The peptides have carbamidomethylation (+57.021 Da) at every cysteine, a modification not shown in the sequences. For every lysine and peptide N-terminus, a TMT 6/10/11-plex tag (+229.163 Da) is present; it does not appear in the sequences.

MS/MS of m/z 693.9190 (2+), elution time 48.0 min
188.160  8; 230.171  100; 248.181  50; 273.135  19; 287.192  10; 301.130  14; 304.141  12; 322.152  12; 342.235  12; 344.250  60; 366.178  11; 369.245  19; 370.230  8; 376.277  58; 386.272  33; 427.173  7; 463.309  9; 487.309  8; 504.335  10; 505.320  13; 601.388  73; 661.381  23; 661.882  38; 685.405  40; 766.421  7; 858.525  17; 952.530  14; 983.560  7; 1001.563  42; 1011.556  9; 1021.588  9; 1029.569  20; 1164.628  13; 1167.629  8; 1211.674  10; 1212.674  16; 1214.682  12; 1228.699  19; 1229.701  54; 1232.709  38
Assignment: RPGGWVEK (high, 90%)
Modifications: only the fixed ones | Monoisotopic mass: 1385.8185 Da | Precursor mass error: +3.6 ppm | Explained intensity: 35% | Cleavages seen: 3 of 7 | Neutral mass: 1385.823 Da
Explained peaks:
376.277 y(1)
505.320 y(2)
1001.563 y(7)
386.272 b(1)
1011.556 b(7)
487.309 y(2)-H2O
983.560 y(7)-H2O
766.421 b(5)-NH3
685.405 parent-NH3^2
301.130 GGW internal
230.171 whole tag

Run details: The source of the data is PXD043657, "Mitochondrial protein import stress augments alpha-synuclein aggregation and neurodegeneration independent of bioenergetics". Sample origin: Mus musculus. Triton X-100 insoluble spinal cord fraction, EasyPep trypsin/Lys-C digestion, TMT labelling, pooled, high-pH reversed-phase fractionation into 8 fractions, 135 min nanoLC gradient, Orbitrap Fusion Lumos, MS2 at 50k resolution. The sample: material: spinal cord, Triton X-100 insoluble fraction; extract: 0.5% Triton X-100 insoluble fraction. Protein digestion was performed with trypsin. MS/MS acquired on Orbitrap Fusion Lumos.